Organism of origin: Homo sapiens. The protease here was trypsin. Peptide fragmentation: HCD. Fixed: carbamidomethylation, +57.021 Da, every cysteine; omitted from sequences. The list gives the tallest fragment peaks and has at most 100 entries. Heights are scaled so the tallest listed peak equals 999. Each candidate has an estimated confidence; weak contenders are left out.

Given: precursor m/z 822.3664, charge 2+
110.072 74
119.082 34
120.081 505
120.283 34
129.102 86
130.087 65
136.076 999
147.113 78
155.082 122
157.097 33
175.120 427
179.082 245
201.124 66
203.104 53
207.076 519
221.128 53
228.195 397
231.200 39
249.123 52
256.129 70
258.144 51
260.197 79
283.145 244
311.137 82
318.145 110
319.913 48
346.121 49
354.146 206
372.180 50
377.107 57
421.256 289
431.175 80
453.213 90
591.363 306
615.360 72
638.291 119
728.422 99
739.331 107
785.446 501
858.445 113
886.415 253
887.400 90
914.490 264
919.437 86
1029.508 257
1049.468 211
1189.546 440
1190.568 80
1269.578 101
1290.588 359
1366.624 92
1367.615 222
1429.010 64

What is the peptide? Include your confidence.
(carb)-YFTCDEGHGIFVR
Confidence: 99%
Other candidates: none in contention

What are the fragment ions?
175.120: y1, 421.256: y3, 591.363: y5, 728.422: y6, 785.446: y7, 914.490: y8, 1029.508: y9, 1189.546: y10, 1290.588: y11, 207.076: b1, 354.146: b2, 179.082: a1, 221.128: FT-CO internal, 249.123: FT internal, 110.072: H immonium, 120.081: F immonium, 136.076: Y immonium

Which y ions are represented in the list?
y1, y3, y5, y6, y7, y8, y9, y10 and y11.

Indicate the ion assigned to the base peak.
The ion at m/z 136.076 is Y immonium, corresponding to the immonium ion of tyrosine.